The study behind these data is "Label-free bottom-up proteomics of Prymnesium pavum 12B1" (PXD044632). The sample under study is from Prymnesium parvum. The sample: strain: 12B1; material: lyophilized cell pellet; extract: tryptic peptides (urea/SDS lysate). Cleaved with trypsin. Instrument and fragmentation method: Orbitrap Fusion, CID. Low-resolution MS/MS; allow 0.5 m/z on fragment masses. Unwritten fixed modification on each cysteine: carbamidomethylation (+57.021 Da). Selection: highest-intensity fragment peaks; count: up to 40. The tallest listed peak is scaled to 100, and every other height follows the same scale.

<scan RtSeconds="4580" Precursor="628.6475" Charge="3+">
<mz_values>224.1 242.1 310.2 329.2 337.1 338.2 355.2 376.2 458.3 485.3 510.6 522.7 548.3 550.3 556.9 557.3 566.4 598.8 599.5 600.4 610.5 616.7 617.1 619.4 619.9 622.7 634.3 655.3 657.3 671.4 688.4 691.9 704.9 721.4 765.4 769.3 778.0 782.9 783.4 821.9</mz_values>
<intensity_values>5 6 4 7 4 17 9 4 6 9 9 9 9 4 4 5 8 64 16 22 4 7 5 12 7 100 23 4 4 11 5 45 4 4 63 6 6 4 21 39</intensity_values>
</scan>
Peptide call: QLIFDAPYNQHVEGPR
Conf.: very high, 99%
Mods: none | Theoretical neutral mass: 1882.9326 Da | Precursor error: -6.3 ppm | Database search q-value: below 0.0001 | Taxon: Prymnesium parvum | Neutral mass: 1882.921 Da | Order taken from the database: Q1-L2, Y8-H11, G14-R16
Fragment annotation: y3 329.2, y4 458.3, y5 557.3, y9²⁺ 550.3, y10²⁺ 598.8, y11²⁺ 634.3, y12²⁺ 691.9, y13²⁺ 765.4, y13³⁺ 510.6, y14²⁺ 821.9, y14³⁺ 548.3, b2 242.1, b3 355.2, b6 688.4, b2-H2O 224.1, b3-H2O 337.1, b3-NH3 338.2, b4-NH3 485.3, b5-NH3 600.4, b6-NH3 671.4, b9-H2O²⁺ 522.7, prec-H2O³⁺ 622.7